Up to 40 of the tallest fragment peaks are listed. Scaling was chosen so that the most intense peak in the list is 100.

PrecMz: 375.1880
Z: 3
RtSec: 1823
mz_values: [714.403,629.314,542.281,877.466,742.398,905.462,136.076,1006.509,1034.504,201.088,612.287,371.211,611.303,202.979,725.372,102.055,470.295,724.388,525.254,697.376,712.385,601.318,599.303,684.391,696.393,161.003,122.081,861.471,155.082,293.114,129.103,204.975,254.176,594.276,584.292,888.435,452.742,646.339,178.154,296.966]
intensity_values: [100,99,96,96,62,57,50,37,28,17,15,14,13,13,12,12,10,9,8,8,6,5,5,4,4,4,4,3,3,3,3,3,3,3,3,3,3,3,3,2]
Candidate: RRNDSIYEA
Est. probability: 99%
Formula: C46H74N16O17
Precursor error: +0.3 ppm
Bond coverage: 5 of 8
Protein's organism: Homo sapiens
Observed mass: 1122.542 Da
Order not shown by the fragments: R1-D4
Ions assigned:
mz,ion
542.281,b4
629.314,b5
742.398,b6
905.462,b7
1034.504,b8
201.088,y2-H2O
525.254,b4-NH3
611.303,b5-H2O
612.287,b5-NH3
724.388,b6-H2O
725.372,b6-NH3
888.435,b7-NH3
601.318,a5
714.403,a6
877.466,a7
1006.509,a8
293.114,YE internal
102.055,imm. E
136.076,imm. Y

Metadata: organism=Homo sapiens. Sample conditions: strain: HCT116; material: colon cancer cells. The peptides went into the measurement without being digested by a protease. The mass spectrometer was Orbitrap Fusion Lumos.